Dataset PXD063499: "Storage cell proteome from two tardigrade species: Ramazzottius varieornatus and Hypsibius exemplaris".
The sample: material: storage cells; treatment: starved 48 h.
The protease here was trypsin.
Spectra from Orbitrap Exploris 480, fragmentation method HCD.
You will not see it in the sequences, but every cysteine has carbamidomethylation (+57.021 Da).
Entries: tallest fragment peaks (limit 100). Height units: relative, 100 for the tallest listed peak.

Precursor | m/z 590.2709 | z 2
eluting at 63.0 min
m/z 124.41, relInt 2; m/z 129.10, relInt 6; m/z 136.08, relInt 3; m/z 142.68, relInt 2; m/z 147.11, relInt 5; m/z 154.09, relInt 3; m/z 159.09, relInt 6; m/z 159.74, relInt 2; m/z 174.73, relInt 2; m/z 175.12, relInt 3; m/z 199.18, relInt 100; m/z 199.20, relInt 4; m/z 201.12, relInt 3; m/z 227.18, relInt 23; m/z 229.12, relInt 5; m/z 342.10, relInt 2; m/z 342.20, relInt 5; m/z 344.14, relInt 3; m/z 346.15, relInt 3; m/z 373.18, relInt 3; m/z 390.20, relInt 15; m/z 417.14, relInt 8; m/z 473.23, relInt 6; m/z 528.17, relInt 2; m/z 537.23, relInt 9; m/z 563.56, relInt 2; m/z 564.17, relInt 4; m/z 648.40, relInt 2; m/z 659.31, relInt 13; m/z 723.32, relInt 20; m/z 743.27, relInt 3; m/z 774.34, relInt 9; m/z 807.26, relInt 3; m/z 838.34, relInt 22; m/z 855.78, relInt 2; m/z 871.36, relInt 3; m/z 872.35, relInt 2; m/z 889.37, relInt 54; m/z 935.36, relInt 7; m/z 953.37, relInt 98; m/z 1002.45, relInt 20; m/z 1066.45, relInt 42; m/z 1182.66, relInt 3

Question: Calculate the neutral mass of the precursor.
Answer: It is 1178.527 Da, since (m/z − 1.00728) × 2 gives that value.

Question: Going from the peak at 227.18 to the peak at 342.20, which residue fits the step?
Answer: The observed gap, 115.02, agrees with the residue mass of aspartate (D), 115.03.

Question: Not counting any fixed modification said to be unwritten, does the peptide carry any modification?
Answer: Yes. On the peptide: oxidation on M6.

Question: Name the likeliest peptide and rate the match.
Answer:
1) ILDDWM(+15.99)NEK: secure, 99%

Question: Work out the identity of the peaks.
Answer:
| m/z | ion |
|---|---|
| 147.11 | y1 +K |
| 390.20 | y3 +NE |
| 537.23 | y4 +M(+15.99) |
| 723.32 | y5 +W |
| 838.34 | y6 +D |
| 953.37 | y7 +D |
| 1066.45 | y8 +L |
| 227.18 | b2 +IL |
| 342.20 | b3 +D |
| 129.10 | y1-18 |
| 373.18 | y3-17 |
| 473.23 | y4-64 |
| 659.31 | y5-64 |
| 774.34 | y6-64 |
| 889.37 | y7-64 |
| 935.36 | y7-18 |
| 1002.45 | y8-64 |
| 199.18 | a2 |
| 201.12 | internal LD-28 |
| 229.12 | internal LD |
| 417.14 | internal DDW |
| 564.17 | internal DDWM(+15.99) |
| 159.09 | W immonium |

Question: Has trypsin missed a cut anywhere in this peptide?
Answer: None were missed.

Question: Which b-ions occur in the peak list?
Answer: b2 and b3.

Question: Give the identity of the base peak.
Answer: The ion observed at m/z 199.18 is a2. It represents the first 2 residues (IL), charge 1+, minus CO.